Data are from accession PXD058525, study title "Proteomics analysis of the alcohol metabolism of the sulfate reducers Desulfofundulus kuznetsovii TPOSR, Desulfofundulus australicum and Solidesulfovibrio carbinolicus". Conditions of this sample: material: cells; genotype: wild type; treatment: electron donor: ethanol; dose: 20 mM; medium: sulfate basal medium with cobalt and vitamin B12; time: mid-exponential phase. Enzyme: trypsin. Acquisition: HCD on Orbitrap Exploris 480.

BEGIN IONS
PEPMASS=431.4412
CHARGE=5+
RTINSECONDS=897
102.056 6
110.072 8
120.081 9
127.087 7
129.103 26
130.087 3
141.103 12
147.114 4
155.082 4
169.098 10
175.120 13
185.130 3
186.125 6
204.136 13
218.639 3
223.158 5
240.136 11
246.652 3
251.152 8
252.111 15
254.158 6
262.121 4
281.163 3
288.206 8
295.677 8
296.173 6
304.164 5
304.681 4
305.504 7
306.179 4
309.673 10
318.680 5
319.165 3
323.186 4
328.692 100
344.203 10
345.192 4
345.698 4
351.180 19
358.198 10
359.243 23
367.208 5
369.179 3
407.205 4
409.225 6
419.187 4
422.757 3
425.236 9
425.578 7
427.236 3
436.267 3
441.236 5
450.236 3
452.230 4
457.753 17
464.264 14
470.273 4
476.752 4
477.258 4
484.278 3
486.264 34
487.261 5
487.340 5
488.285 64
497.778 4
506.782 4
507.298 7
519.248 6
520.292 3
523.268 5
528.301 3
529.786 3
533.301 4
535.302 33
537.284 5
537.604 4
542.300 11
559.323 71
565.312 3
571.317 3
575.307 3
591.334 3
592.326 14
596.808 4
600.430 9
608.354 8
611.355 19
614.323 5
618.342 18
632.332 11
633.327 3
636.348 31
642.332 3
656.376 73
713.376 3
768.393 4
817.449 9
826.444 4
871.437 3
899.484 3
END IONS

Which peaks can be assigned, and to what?
y1+ +K	147.114
y2+ +G	204.136
y3+ +D	319.165
y5+ +AE	519.248
y6+ +L	632.332
y8+ +GK	817.449
y8++	409.225
y9++ +P	457.753
y9+++	305.504
y10++ +G	486.264
y12++ +AV	571.317
b8+	899.484
b8++	450.236
b9++ +I	506.782
b10++ +A	542.300
y1-H2O+	129.103
y1-NH3+	130.087
y2-H2O+	186.125
y6-H2O+	614.323
y10-H2O++	477.258
b2-H2O+	240.136
b3-H2O++	169.098
b8-H2O++	441.236
b9-H2O++	497.778
b10-H2O++	533.301
a1+	102.056

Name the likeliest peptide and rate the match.
1) EKPMKGEVIAVGPGKLAEDGK (confidence 99%)
Probable co-eluting peptide: GGHVLATPAEAIR (3+), giving y1+ 175.120, b3+ 252.111, y2+ 288.206, b4+ 351.180, y3+ 359.243, b5+ 464.264, y4+ 488.285, b6+ 535.302, y5+ 559.323, b7+ 636.348, y6+ 656.376